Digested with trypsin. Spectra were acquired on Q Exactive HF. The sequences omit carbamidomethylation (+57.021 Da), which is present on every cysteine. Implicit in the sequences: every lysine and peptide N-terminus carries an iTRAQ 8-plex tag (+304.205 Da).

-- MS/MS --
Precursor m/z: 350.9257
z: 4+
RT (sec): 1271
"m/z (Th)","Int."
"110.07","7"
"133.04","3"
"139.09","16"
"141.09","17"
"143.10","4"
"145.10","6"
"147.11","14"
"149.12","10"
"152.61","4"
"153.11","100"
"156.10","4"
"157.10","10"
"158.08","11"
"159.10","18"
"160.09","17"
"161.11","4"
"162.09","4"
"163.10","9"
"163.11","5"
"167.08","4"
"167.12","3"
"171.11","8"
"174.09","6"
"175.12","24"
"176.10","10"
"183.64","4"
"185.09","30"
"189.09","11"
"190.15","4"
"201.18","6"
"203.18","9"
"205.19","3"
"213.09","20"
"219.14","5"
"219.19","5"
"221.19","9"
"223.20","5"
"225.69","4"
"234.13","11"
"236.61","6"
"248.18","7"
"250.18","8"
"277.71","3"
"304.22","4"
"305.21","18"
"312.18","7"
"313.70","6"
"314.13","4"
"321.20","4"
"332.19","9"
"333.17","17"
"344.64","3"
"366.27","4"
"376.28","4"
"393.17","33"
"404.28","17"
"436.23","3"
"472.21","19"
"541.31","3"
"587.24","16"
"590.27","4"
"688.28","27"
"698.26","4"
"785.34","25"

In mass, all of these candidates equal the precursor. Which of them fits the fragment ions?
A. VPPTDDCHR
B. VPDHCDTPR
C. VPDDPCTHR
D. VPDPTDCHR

Answer: D
Matched b and y fragment ions: 6 for A, 4 for B, 5 for C and 9 for D.

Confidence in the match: confident
Annotation:
110.07 → imm(H)
133.04 → imm(C(cam))
175.12 → y1
236.61 → y3²⁺
312.18 → y2
314.13 → internal DPT
344.64 → y5²⁺
393.17 → y6²⁺
472.21 → y3
587.24 → y4
688.28 → y5
785.34 → y6